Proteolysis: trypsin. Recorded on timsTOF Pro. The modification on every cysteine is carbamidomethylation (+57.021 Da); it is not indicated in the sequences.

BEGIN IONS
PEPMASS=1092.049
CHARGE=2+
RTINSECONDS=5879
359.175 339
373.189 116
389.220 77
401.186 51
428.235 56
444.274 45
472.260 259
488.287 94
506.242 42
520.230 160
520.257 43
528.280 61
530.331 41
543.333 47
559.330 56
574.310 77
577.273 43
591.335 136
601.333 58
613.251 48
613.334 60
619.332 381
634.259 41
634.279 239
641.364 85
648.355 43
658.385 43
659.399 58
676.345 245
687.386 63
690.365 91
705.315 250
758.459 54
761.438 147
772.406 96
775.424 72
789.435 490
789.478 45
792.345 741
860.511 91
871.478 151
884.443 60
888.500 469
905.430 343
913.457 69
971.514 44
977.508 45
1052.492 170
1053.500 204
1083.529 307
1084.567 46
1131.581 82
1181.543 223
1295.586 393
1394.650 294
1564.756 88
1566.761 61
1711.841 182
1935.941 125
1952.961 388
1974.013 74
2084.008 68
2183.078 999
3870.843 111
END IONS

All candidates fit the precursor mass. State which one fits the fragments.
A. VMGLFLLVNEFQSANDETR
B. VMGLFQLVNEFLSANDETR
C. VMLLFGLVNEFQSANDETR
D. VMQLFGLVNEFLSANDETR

Candidate D: VMQLFGLVNEFLSANDETR.

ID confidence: 99%
Labelled peaks: [(2183.08, "precursor"), (792.35, "y7"), (789.44, "b7"), (888.50, "b8"), (1295.59, "y11"), (1952.96, "y17"), (619.33, "b5"), (905.43, "y8"), (359.18, "b3"), (1083.53, "precursor-NH3 2+"), (1394.65, "y12"), (472.26, "b4"), (705.32, "y6"), (676.35, "b6"), (634.28, "y5"), (1181.54, "y10"), (1053.50, "y9 13C"), (1711.84, "y15"), (1052.49, "y9"), (520.23, "y4"), (871.48, "b8-NH3"), (761.44, "a7"), (591.34, "a5"), (1935.94, "y17-NH3"), (373.19, "int MQL"), (772.41, "b7-NH3"), (1564.76, "y14"), (1131.58, "b10"), (389.22, "int QLF"), (2084.01, "y18"), (648.36, "a6"), (520.26, "int MQLF")]